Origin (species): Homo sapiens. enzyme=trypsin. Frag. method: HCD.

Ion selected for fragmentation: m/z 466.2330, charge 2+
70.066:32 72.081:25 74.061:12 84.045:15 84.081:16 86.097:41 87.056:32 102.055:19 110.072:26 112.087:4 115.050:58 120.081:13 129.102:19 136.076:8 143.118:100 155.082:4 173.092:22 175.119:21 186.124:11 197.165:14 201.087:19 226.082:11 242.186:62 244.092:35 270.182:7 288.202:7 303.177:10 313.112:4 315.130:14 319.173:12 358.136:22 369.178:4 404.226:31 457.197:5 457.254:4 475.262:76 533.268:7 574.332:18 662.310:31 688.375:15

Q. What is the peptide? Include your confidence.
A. (+43.01)-AENVATQR (almost certain)

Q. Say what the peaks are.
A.
y1 175.119
y2 303.177
y3 404.226
y4 475.262
y5 574.332
y6 688.375
b1 115.050
b2 244.092
b3 358.136
y4-H2O 457.254
b2-H2O 226.082
a1 87.056
int AT-H2O 155.082
int AT 173.092
Imm-V 72.081
Imm-T 74.061
Imm-E-H2O 84.045
Imm-E 102.055
Imm-R-NH3 112.087

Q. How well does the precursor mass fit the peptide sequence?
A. Theory gives m/z 466.2332; the error is then -0.5 ppm.

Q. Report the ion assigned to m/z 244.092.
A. The annotation at m/z 244.092 is b2, which stands for the first 2 residues (AE), charge 1+.

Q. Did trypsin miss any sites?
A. Missed cleavages: none.